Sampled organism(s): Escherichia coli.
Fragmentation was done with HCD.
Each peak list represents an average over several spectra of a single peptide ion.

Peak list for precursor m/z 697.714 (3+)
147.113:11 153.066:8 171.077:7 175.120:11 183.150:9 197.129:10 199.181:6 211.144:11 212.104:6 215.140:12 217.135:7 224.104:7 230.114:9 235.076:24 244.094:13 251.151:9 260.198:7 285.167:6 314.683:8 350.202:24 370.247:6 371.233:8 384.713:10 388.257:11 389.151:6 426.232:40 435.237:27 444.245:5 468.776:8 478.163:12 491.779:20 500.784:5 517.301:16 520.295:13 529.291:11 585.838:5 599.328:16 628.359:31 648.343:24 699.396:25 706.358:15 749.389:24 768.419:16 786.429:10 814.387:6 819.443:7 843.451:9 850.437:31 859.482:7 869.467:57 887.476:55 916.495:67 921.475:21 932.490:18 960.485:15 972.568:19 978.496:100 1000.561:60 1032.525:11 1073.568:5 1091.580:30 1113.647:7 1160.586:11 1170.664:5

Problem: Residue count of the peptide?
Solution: The peptide is 19 residues long.

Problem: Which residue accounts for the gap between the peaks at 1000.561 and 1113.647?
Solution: The step is 113.086; leucine or isoleucine (L/I) has residue mass 113.084 and matches it.

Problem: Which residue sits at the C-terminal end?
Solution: Lysine, i.e. K.

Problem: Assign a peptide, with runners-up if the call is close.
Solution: RQPFVASTLLGATTMEQLK
Confidence in the match: 0.99
Alternatives: n/a

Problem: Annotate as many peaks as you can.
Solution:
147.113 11 y(1)
153.066 8 unknown
171.077 7 unknown
175.120 11 unknown
183.150 9 unknown
197.129 10 internal-TL-H2O
199.181 6 unknown
211.144 11 unknown
212.104 6 internal-GAT-H2O
215.140 12 internal-TL
217.135 7 unknown
224.104 7 unknown
230.114 9 internal-GAT
235.076 24 unknown
244.094 13 unknown
251.151 9 unknown
260.198 7 y(2)
285.167 6 b(2)
314.683 8 b(5)++
350.202 24 b(6)++
370.247 6 y(3)-H2O
371.233 8 y(3)-NH3
384.713 10 b(7)-H2O++
388.257 11 y(3)
389.151 6 internal-MEQ
426.232 40 unknown
435.237 27 b(8)-H2O++
444.245 5 b(8)++
468.776 8 unknown
478.163 12 unknown
491.779 20 b(9)-H2O++
500.784 5 b(9)++
517.301 16 y(4)
520.295 13 unknown
529.291 11 b(4)
585.838 5 b(11)++
599.328 16 unknown
628.359 31 b(5)
648.343 24 y(5)
699.396 25 b(6)
706.358 15 unknown
749.389 24 y(6)
768.419 16 b(7)-H2O
786.429 10 b(7)
814.387 6 unknown
819.443 7 unknown
843.451 9 unknown
850.437 31 y(7)
859.482 7 a(8)
869.467 57 b(8)-H2O
887.476 55 b(8)
916.495 67 unknown
921.475 21 y(8)
932.490 18 unknown
960.485 15 y(9)-H2O
972.568 19 a(9)
978.496 100 y(9)
1000.561 60 b(9)
1032.525 11 unknown
1073.568 5 y(10)-H2O
1091.580 30 y(10)
1113.647 7 b(10)
1160.586 11 unknown
1170.664 5 b(11)

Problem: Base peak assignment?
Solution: The signal at m/z 978.496 is annotated y(9): the last 9 residues (GATTMEQLK), charge 1+.

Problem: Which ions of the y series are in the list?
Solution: y1, y2, y3, y4, y5, y6, y7, y8, y9 and y10.

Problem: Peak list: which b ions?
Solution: b2, b4, b5, b6, b7, b8, b9, b10 and b11.

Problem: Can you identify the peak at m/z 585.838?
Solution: The m/z 585.838 peak is b(11)++, meaning the first 11 residues (RQPFVASTLLG), charge 2+.